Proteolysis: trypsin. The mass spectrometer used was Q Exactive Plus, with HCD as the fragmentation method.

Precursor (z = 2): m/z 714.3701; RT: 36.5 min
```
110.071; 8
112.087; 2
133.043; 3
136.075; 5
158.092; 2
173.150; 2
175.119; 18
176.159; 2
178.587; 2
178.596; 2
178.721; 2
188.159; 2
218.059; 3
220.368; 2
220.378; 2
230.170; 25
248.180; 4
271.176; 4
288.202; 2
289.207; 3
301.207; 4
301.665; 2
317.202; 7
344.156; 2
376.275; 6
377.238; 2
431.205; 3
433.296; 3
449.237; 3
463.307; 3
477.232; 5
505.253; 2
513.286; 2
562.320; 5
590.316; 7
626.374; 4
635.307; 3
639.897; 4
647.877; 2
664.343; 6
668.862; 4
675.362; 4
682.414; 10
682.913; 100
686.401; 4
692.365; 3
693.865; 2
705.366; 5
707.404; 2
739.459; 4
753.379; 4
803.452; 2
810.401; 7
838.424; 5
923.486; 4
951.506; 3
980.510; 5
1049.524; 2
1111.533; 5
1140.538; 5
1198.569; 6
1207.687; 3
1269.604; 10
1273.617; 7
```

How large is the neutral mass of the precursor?
It comes to 1426.726 Da, via (m/z − 1.00728) × 2.

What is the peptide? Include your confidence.
(tmt)-SC(cam)IYGLGC(cam)LR
Est. probability: 99%

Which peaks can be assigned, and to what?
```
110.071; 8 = ?
112.087; 2 = imm R-NH3
133.043; 3 = imm C(cam)
136.075; 5 = imm Y
158.092; 2 = y1-NH3
173.150; 2 = ?
175.119; 18 = y1
176.159; 2 = ?
178.587; 2 = ?
178.596; 2 = ?
178.721; 2 = ?
188.159; 2 = ?
218.059; 3 = ?
220.368; 2 = ?
220.378; 2 = ?
230.170; 25 = tag ion
248.180; 4 = ?
271.176; 4 = y2-NH3
288.202; 2 = y2
289.207; 3 = a1
301.207; 4 = ?
301.665; 2 = ?
317.202; 7 = b1
344.156; 2 = ?
376.275; 6 = ?
377.238; 2 = ?
431.205; 3 = y3-NH3
433.296; 3 = ?
449.237; 3 = a2
463.307; 3 = ?
477.232; 5 = b2
505.253; 2 = y4
513.286; 2 = ?
562.320; 5 = a3
590.316; 7 = b3
626.374; 4 = ?
635.307; 3 = ?
639.897; 4 = ?
647.877; 2 = ?
664.343; 6 = ?
668.862; 4 = ?
675.362; 4 = y6
682.414; 10 = ?
682.913; 100 = ?
686.401; 4 = ?
692.365; 3 = ?
693.865; 2 = ?
705.366; 5 = precursor-H2O²⁺
707.404; 2 = ?
739.459; 4 = ?
753.379; 4 = b4
803.452; 2 = ?
810.401; 7 = b5
838.424; 5 = y7
923.486; 4 = b6
951.506; 3 = y8
980.510; 5 = b7
1049.524; 2 = ?
1111.533; 5 = y9
1140.538; 5 = b8
1198.569; 6 = ?
1207.687; 3 = ?
1269.604; 10 = ?
1273.617; 7 = ?
```

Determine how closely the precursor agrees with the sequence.
The m/z should be 714.3705 in theory, so the error is -0.5 ppm.

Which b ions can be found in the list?
b1, b2, b3, b4, b5, b6, b7 and b8.

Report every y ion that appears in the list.
y1, y2, y4, y6, y7, y8 and y9.